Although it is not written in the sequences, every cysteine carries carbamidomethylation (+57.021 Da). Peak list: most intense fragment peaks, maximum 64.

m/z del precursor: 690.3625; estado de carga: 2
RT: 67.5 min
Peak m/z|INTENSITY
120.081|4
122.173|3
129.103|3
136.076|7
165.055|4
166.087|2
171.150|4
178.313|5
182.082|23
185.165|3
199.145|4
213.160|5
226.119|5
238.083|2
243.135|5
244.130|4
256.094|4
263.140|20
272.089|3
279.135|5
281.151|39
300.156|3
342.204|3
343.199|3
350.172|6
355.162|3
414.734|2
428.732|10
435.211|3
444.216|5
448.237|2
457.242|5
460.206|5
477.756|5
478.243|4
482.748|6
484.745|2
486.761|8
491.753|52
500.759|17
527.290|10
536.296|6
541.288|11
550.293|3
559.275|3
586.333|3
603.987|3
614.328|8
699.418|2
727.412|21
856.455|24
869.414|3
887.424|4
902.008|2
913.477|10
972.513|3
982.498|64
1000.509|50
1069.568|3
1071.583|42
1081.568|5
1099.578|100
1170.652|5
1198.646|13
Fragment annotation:
mz,ion
182.082,y1
281.151,y2
614.328,b5
727.412,b6
856.455,b7
428.732,b7(2+)
913.477,b8
457.242,b8(2+)
1000.509,b9
500.759,b9(2+)
1099.578,b10
550.293,b10(2+)
1198.646,b11
263.140,y2-H2O
448.237,b8-H2O(2+)
982.498,b9-H2O
491.753,b9-H2O(2+)
1081.568,b10-H2O
541.288,b10-H2O(2+)
586.333,a5
699.418,a6
972.513,a9
1071.583,a10
1170.652,a11
171.150,internal VV-CO
199.145,internal VV
226.119,internal GSV-H2O
243.135,internal LE
244.130,internal GSV
300.156,internal LEG
342.204,internal DIL
343.199,internal GSVV
136.076,Y immonium
ID: TQRDILEGSVVY [confident, 99%]
Modified residues: none; Formula: C60H98N16O21; Cleavages seen: 7 of 11; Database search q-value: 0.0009; Source protein: FRAS1-related extracellular matrix protein 2 (FREM2, Q5SZK8); Protein positions: 1005-1016; Observed mass: 1378.710 Da; Residues whose order the peaks leave open: T1-I5

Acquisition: This one is from Homo sapiens. The sample: method: Orbitrap Fusion Lumos, chymotrypsin digest, EThcD. For digestion, chymotrypsin was used. MS/MS fragmentation: HCD.